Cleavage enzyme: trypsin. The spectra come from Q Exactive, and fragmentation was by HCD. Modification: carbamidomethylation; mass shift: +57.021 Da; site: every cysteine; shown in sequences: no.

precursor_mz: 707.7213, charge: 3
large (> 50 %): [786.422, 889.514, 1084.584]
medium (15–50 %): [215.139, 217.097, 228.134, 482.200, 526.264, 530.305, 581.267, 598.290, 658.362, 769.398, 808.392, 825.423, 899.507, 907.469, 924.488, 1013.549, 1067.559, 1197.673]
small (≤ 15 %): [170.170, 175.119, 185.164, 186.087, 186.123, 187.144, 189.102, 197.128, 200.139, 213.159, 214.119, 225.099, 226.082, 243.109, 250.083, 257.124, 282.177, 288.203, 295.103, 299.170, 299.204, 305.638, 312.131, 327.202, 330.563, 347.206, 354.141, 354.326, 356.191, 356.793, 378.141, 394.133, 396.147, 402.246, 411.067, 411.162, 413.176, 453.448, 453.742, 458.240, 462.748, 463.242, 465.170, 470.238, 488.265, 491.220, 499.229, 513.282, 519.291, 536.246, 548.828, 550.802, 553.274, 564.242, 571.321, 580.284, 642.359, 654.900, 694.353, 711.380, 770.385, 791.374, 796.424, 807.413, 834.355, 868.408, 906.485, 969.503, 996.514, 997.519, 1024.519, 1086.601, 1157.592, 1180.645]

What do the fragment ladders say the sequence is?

For precursor m/z 707.7213 and charge 3+: neutral mass 2120.142 Da.

y series, read from the C-terminus, starting from water plus a proton (19.018):
y1 175.119: +156.101 = R
y2 288.203: +113.084 = L/I
y3 402.246: +114.043 = N
y4 530.305: +128.059 = Q
y5 658.362: +128.057 = Q
y6 786.422: +128.060 = Q
y7 899.507: +113.085 = L/I
y8 1013.549: +114.042 = N
y9 1084.584: +71.035 = A
y10 1197.673: +113.089 = L/I
From the final y ion to the full peptide (MH+): 923.48 = a gap of unknown composition

With a proton (1.007) as the starting point, the b ladder from the N-terminus reads:
b2 243.109: +242.102 = possibly N + Q
b 499.229: +256.120 = possibly Q + Q
b 598.290: +99.061 = V
b 711.380: +113.090 = L/I
b 825.423: +114.043 = N
b 924.488: +99.065 = V

Sequence with mass gaps: [242.102 Da][256.120 Da]VLNVLANLQQQNLR. I and L are not distinguished.

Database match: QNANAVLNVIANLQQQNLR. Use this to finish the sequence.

242.102 = QN (calculated 242.102)
256.120 = ANA (calculated 256.117)
Its calculated mass is 2120.145 Da, and the precursor gives 2120.142.

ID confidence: near certain
Assignments:
* 1084.58 = y9
* 786.42 = y6
* 1013.55 = y8
* 658.36 = y5
* 907.47 = b9-17
* 825.42 = b8
* 482.20 = b5-17
* 598.29 = b6
* 530.31 = y4
* 581.27 = b6-17
* 1197.67 = y10
* 1067.56 = y9-17
* 228.13 = internal LN
* 924.49 = b9
* 808.39 = b8-17
* 769.40 = y6-17
* 899.51 = y7
* 327.20 = internal VLN
* 175.12 = y1
* 402.25 = y3
* 299.17 = internal IAN
* 694.35 = b7-17
* 356.19 = internal NLQ
* 411.16 = b4-17
* 499.23 = b5
* 1180.65 = y10-17
* 711.38 = b7
* 807.41 = b8-18
* 257.12 = internal QQ
* 186.09 = internal NA
* 906.49 = b9-18
* 243.11 = b2
* 997.52 = y8-17 isotope
* 996.51 = y8-17
* 288.20 = y2
* 226.08 = b2-17
* 513.28 = y4-17
* 186.12 = internal NV-28
* 580.28 = b6-18
* 225.10 = b2-18
* 214.12 = internal NV
* 213.16 = internal VL
* 200.14 = internal LN-28
* 185.16 = internal VL-28